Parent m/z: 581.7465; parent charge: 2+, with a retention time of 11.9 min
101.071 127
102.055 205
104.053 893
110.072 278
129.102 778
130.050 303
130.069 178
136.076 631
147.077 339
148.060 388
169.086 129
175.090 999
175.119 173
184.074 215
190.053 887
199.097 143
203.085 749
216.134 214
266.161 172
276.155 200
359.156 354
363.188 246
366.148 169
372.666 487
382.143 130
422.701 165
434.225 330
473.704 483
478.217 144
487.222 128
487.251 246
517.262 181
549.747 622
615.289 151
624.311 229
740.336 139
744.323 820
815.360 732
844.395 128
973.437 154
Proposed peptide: [+42.0106]-M[+15.9949]EGYHKPDQ, probability 99%
Modified residues: acetylation on the N-terminus and oxidation on M1
Molecular formula: C49H71N13O18S
Precursor mass error: +2.0 ppm
Matched intensity: 43%
Species: Mus musculus
Measured neutral mass: 1161.478 Da
Residues the ladder does not order: G3-Y4, P7-D8
Matched peaks: 101.071 Imm-Q; 102.055 Imm-E; 104.053 Imm-M; 110.072 Imm-H; 130.050 y1-17; 136.076 Imm-Y; 147.077 y1; 190.053 b1; 359.156 y3; 422.701 y7^2; 478.217 y8-18^2; 487.222 y8^2; 487.251 y4; 549.747 precursor-64^2; 624.311 y5; 740.336 b6-64; 844.395 y7; 973.437 y8

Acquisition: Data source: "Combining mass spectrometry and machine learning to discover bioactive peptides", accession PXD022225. In terms of species, the sample is from Mus musculus. Heat-stabilized tissue extracted with 0.5% acetic acid or 6 M urea, 10 kDa MWCO filtration, C8 StageTips, no reduction/alkylation; nano-LC C18 160 min gradient on Q Exactive/QE HF, top6 HCD DDA. Conditions of this sample: material: brain; strain: C57BL/KS; genotype: Lepr db/+; health: lean control; time: age 15 weeks. Proteolytic digestion was not part of the sample preparation. The technique used to fragment the peptides was HCD.